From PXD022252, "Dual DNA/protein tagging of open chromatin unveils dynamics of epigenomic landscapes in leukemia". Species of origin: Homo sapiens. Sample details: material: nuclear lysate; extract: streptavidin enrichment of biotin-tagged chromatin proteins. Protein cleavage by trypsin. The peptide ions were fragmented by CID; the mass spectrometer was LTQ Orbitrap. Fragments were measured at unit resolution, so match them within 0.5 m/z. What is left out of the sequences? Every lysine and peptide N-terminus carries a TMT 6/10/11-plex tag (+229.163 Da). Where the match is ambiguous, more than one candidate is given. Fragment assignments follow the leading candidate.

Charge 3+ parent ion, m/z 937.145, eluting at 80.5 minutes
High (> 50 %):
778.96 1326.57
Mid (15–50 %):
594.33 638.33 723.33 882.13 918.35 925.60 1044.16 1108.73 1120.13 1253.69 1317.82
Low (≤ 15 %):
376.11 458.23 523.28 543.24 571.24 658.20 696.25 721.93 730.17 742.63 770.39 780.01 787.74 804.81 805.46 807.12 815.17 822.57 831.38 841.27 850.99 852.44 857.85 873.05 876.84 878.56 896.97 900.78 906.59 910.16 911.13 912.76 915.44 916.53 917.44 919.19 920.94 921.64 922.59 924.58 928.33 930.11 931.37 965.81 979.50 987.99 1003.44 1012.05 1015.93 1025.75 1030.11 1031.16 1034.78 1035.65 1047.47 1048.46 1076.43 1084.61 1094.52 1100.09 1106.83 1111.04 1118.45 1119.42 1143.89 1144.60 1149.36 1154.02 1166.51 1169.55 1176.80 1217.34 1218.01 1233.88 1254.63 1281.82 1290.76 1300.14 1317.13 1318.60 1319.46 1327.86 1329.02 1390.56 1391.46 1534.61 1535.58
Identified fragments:
376.11 y1+
458.23 b2+
523.28 y2+
543.24 a3+
571.24 b3+
594.33 y3+
658.20 b4+
723.33 y4+
778.96 b12++
805.46 b5+
831.38 y13++
852.44 y5+
873.05 b14++ or y14-H2O++
882.13 y14++
918.35 b6+
919.19 b6+ iso1
979.50 b16++
1003.44 y16++
1044.16 b17++
1047.47 b7+
1076.43 y17++
1108.73 b18++
1111.04 y18-H2O++
1120.13 y18++
1143.89 b19++
1166.51 y8+
1176.80 y19++
1218.01 b20++
1233.88 y20++
1253.69 y9+
1254.63 y9+ iso1
1390.56 y10+
What it could be:
  NNLSFIETSALDSTNVEEAFK with a sodium ion in place of a proton (+21.982 Da) (unlocalised) | 90%
Protein: Ras-related protein Rab-11B (RAB11B, Q15907)